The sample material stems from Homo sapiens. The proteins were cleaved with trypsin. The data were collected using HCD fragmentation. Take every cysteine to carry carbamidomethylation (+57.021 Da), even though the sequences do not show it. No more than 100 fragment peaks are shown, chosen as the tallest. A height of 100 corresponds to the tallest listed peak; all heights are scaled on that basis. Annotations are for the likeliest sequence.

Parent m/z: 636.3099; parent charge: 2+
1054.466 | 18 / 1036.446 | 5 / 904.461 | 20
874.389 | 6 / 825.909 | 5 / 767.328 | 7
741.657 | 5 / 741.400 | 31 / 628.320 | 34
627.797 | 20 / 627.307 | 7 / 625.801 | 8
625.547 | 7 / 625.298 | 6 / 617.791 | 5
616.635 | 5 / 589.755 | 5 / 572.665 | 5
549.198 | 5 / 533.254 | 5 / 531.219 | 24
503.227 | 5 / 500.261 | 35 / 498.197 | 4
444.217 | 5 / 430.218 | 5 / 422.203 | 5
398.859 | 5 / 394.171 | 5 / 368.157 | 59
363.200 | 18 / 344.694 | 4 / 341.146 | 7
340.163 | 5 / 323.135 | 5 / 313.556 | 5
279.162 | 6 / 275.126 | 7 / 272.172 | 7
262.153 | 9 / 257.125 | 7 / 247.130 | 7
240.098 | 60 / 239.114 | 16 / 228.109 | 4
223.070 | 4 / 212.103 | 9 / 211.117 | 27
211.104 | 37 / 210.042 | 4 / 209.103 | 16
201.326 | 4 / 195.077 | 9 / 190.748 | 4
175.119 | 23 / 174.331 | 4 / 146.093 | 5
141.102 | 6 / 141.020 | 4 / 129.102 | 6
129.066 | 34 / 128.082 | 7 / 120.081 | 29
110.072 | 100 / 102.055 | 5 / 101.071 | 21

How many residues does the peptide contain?
Residue count: 10.

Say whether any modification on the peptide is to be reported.
Yes, it carries cyclisation to pyroglutamate on the N-terminus.

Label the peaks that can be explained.
y1 +R (175.12); y2 +S (262.15); y3 +T (363.20); y4 +H (500.26); y5 +Q (628.32); y6 +L (741.40); y7 +Y (904.46); b2 +[Gln->pyro-Glu]-QQ (240.10); b3 +Q (368.16); b4 +Y (531.22); y7-NH3²⁺ (444.22); b2-NH3 (223.07); a2 (212.10); a3 (340.16); a4 (503.23); parent-H2O²⁺ (627.31); parent-NH3²⁺ (627.80); internal HT-CO (211.12); internal HT (239.11); internal QQ (257.13); immonium Q (101.07); immonium H (110.07)

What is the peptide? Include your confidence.
[Gln->pyro-Glu]-QQQYLQHTSR, 99%